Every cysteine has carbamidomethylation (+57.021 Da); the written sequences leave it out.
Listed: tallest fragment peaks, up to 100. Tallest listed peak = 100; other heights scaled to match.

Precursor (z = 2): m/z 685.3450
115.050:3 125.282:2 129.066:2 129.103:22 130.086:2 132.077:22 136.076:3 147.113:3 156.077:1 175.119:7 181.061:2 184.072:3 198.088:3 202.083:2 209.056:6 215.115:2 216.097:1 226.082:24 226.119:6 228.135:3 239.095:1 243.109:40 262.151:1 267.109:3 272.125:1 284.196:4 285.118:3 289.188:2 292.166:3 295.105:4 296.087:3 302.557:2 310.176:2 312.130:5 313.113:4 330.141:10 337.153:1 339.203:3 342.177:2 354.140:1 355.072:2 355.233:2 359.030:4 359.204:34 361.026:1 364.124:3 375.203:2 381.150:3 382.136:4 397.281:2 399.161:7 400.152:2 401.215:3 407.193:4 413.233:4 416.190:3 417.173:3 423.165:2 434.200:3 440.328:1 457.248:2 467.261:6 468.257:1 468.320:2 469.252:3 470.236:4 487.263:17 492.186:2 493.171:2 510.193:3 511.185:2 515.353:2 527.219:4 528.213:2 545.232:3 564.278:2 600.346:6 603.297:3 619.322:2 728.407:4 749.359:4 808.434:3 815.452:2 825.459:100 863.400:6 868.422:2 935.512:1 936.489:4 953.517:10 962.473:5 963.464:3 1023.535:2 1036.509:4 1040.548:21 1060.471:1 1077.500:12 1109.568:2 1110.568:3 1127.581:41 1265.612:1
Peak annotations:
y1	175.119
internal-QS-18	198.088
a2	215.115
internal-QS	216.097
b2-17	226.082
internal-QP	226.119
b2	243.109
y2	262.151
b3-18	312.130
b3-17	313.113
b3	330.141
internal-PQI	339.203
y3-17	342.177
y3	359.204
b4-18	399.161
y7^2	413.233
b4	417.173
internal-QPQI	467.261
y8-18^2	468.257
y4-18	469.252
y4-17	470.236
y4	487.263
b5-18	527.219
b5	545.232
y5	600.346
y11-18^2	619.322
y6	728.407
y7-17	808.434
y7	825.459
y8-18	935.512
y8-17	936.489
y8	953.517
y9	1040.548
y10-18	1109.568
y10	1127.581
ID: NQSSQPQIQPSR - 0.99
Mods: none
Chemical formula: C55H92N20O21
Monoisotopic mass: 1368.6746 Da
Mass error: +0.6 ppm
Intensity explained: 65%
Cleavages seen: 10 of 11
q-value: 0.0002
Measured neutral mass: 1368.675 Da
Stretches of unproven order: N1-Q2

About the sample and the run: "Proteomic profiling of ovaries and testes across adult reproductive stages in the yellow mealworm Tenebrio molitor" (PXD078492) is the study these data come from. The sample originates from Tenebrio molitor. The sample: material: ovary; time: 1 days post-eclosion. Proteins were digested with trypsin. Mass spectrometer: Q Exactive HF. Fragmentation method: HCD.